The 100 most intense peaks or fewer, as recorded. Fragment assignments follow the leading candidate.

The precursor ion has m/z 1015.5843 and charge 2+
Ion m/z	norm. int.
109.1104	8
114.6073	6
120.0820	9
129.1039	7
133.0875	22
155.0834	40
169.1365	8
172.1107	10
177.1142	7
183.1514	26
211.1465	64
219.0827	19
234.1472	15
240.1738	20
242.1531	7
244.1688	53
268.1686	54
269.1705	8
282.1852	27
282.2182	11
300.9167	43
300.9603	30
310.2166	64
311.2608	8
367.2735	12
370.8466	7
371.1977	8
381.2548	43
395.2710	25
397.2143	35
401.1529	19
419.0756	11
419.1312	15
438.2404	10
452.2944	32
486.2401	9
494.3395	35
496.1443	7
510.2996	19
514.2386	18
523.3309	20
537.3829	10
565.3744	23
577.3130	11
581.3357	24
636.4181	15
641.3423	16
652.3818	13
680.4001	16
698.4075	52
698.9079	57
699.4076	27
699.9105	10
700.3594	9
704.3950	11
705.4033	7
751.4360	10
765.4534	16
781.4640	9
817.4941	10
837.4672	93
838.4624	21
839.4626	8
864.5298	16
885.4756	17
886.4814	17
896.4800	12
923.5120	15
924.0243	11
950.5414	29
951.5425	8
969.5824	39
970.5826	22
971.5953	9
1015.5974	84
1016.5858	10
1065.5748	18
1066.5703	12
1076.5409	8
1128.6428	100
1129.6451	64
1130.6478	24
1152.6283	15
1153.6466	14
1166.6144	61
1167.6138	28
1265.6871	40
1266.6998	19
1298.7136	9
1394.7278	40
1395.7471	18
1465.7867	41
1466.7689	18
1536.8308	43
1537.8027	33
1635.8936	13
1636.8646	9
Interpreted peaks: 129.1039 y1-H2O; 234.1472 y2; 242.1531 int(VAA); 282.1852 b3; 310.2166 int(PLV); 367.2735 a4; 371.1977 int(VAAE); 381.2548 int(PLVA); 395.2710 b4; 397.2143 y3; 452.2944 int(PLVAA); 494.3395 b5; 510.2996 y4; 537.3829 a6; 565.3744 b6; 581.3357 int(PLVAAE); 636.4181 b7; 641.3423 y5; 765.4534 b8; 837.4672 y7; 864.5298 b9; 923.5120 y17 2+; 950.5414 y8; 951.5425 y8 iso1; 1065.5748 y9; 1066.5703 y9 iso1; 1166.6144 y10; 1167.6138 y10 iso1; 1265.6871 y11; 1266.6998 y11 iso1; 1394.7278 y12; 1465.7867 y13; 1536.8308 y14; 1635.8936 y15
Top candidate: ALPLVAAEVTDIPVMLYSK
Match confidence: 0.99
Modifications: none
Elemental formula: C94H156N20O27S
Monoisotopic mass: 2029.1170 Da
Error: +18.3 ppm
Cleavages seen: 15 of 18
From protein: Thiamine-binding protein (KII88_06190, A0AB35G0B9)
Residues: 62-80
Species: Leuconostoc gelidum
Neutral mass: 2029.154 Da

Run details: Protein cleavage by trypsin. Mass spectrometer Q Exactive HF-X, fragmentation HCD.